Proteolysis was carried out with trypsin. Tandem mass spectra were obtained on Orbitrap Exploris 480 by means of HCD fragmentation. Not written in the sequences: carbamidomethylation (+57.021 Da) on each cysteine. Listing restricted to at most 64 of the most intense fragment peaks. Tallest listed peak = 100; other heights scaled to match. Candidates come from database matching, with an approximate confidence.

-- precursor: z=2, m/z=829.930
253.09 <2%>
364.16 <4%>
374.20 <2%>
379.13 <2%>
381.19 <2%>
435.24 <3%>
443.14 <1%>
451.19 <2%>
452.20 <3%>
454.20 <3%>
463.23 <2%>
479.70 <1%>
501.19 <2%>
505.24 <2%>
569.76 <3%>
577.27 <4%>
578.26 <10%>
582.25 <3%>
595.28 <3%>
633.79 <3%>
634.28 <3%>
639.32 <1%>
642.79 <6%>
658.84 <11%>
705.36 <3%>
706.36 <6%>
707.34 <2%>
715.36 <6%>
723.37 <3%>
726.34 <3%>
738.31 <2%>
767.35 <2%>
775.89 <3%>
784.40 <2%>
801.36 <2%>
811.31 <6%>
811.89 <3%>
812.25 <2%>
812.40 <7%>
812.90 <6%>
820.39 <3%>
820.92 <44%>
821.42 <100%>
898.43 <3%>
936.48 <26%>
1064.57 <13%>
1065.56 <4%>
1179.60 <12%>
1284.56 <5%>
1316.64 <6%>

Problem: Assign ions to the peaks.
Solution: [(639.32, "y5"), (726.34, "y6"), (936.48, "y8"), (1064.57, "y9"), (1179.60, "y10"), (1316.64, "y11"), (658.84, "y11 2+"), (715.36, "y12 2+"), (595.28, "b5"), (723.37, "b6"), (463.23, "b4-NH3"), (577.27, "b5-H2O"), (578.26, "b5-NH3"), (705.36, "b6-H2O"), (706.36, "b6-NH3"), (820.92, "prec-H2O 2+"), (821.42, "prec-NH3 2+"), (253.09, "HD internal"), (381.19, "HDK internal")]

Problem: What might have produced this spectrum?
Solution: QTLHDKPISFSTER
ID confidence: high